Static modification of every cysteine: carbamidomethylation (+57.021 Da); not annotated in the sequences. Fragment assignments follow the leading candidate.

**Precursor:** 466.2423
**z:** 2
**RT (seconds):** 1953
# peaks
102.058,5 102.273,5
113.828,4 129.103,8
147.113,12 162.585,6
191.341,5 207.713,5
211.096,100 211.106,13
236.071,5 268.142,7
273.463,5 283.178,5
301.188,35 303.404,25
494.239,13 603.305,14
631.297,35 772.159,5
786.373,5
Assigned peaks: 147.113 y1 | 301.188 y3 | 268.142 b2 | 494.239 b4 | 631.297 b5 | 129.103 y1-H2O | 283.178 y3-H2O | 603.305 a5
Proposed peptide: (-17.03)-QRPEHPGK (very strong)
Modifications: cyclisation to pyroglutamate on the N-terminus; Calculated monoisotopic mass: 930.4672 Da; Precursor error: +3.1 ppm; Backbone bonds with an ion: 4 of 7; Precursor neutral mass: 930.470 Da; Residues the ladder does not order: Q1-R2, P3-E4, P6-G7

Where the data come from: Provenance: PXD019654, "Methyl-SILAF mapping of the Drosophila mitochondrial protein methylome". Sample: Drosophila melanogaster. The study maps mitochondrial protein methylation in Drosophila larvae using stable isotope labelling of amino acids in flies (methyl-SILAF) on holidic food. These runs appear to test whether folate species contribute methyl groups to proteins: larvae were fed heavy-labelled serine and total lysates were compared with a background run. The digest was prepared with trypsin. Acquired with HCD fragmentation.